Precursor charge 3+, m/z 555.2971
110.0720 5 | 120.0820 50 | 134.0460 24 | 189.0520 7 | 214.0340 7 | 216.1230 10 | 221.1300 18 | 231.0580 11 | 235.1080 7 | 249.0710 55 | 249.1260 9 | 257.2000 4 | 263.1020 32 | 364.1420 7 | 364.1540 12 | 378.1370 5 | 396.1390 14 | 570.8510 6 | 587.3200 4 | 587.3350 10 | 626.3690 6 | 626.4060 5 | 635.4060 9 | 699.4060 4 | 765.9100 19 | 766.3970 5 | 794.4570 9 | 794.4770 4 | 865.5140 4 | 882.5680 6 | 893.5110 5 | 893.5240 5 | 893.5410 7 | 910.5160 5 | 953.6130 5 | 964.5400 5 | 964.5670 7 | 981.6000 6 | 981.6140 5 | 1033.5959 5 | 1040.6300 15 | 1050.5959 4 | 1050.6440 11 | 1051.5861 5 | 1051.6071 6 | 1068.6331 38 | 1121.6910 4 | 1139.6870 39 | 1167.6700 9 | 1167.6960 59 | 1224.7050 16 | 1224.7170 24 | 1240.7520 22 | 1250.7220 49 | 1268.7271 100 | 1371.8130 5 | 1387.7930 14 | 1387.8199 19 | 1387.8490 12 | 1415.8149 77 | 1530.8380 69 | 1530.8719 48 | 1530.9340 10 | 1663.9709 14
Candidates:
  IASRVRGAVASVTFDD, probability 90%
Precursor error: +0.3 ppm
Explained intensity: 65%
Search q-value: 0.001
From protein: Major vault protein (MVP, Q14764)
Location: 575-590
Observed mass: 1662.869 Da
Residues the ladder does not order: I1-A10
Marked peaks: 134.0460 y1, 249.0710 y2, 396.1390 y3, 981.6000 b10, 1068.6331 b11, 1167.6960 b12, 1268.7271 b13, 1415.8149 b14, 1530.8380 b15, 765.9100 b15++, 231.0580 y2-H2O, 378.1370 y3-H2O, 794.4570 b8-NH3, 893.5240 b9-NH3, 964.5670 b10-NH3, 1050.5959 b11-H2O, 1051.6071 b11-NH3, 1250.7220 b13-H2O, 626.3690 b13-NH3++, 699.4060 b14-H2O++, 1040.6300 a11, 1240.7520 a13, 1387.8199 a14, 235.1080 internal-FD-CO, 263.1020 internal-FD, 120.0820 imm. F

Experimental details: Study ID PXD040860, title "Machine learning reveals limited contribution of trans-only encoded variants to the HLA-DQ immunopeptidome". The biological material was derived from Homo sapiens. Sample details: run type: fraction series; strain: IHW09090; material: HLA-homozygous B lymphoblastoid cells; medium: RPMI with 15% fetal bovine serum and sodium pyruvate; extract: HLA-DQ-bound peptides (SPVL3 antibody affinity eluate); fraction: RP-HPLC fraction 20. The samples were not digested with a protease. The experiment used TripleTOF 5600 as its mass spectrometer.